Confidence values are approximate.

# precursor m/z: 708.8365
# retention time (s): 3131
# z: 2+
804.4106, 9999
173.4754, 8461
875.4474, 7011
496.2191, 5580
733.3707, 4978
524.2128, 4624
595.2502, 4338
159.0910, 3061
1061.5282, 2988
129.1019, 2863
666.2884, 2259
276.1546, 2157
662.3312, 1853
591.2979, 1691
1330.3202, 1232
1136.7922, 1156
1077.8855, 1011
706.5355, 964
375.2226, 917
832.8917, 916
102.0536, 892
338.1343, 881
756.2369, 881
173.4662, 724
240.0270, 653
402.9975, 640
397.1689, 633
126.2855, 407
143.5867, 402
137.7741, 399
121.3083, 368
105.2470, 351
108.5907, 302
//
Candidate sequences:
* EPEWAAAASEVKE - firm
Chemical formula: C62H93N15O23
Calculated mass: 1415.6569 Da
Explained intensity: 63%
Cleavages seen: 8 of 12
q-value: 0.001
From protein: Protein disulfide-isomerase A6 (PDIA6, Q15084)
Protein positions: 197-209
Annotation:
mz,ion
102.0536,a1
159.0910,W immonium
276.1546,y2
338.1343,b3-H2O
375.2226,y3
524.2128,b4-H2O
591.2979,y5
595.2502,b5-H2O
662.3312,y6
666.2884,b6-H2O
733.3707,y7
804.4106,y8
875.4474,y9
1061.5282,y10

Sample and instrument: Organism of origin: Homo sapiens. Experimental condition: material: B lymphoblastoid cells (EBV-transformed), HLA-DQ8 immunopurified peptides; extract: anti-HLA-DQ immunoaffinity, acid elution. Measurement was carried out with no protease digestion. Measurements were performed with Orbitrap Fusion as the instrument.